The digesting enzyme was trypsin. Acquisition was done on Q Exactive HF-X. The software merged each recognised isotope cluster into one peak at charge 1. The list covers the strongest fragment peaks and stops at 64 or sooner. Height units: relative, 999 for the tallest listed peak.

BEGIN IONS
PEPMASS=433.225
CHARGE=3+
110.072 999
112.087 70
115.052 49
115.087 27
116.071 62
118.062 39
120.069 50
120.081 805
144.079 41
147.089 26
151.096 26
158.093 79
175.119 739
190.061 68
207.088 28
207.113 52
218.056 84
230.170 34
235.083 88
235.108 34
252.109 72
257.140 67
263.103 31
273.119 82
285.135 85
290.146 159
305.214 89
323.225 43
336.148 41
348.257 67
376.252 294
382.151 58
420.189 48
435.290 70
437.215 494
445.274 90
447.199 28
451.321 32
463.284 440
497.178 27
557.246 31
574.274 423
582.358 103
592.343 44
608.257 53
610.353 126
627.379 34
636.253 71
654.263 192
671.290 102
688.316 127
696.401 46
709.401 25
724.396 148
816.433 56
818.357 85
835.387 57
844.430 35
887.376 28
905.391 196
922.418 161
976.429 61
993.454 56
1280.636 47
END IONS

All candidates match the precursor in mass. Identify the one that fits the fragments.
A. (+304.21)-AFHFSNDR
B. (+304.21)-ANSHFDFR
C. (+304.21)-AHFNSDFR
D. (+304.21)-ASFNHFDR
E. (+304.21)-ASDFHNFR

Best fit: D

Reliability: 0.99
Fragment assignments:
ion	m/z
immonium H	110.072
immonium F	120.081
y1	175.119
y3	437.215
b2	463.284
y4	574.274
b1	376.252
y7-NH3	905.391
y7	922.418
y2	290.146
b4	724.396
y5	688.316
b3	610.353
a3	582.358
y5-NH3	671.290
b2-H2O	445.274
cleaved tag	305.214
y6-NH3	818.357
int(HF)	285.135
y2-NH3	273.119
y1-NH3	158.093
int(NH)	252.109
immonium R-NH3	112.087
a2	435.290
a1	348.257
int(HF-CO)	257.140
y6	835.387
int(SF-CO)	207.113
y3-NH3	420.189
a4	696.401
b3-H2O	592.343
y5-NH3^2+	336.148
b5-NH3	844.430
int(SF)	235.108
int(FD)	263.103
y4-NH3	557.246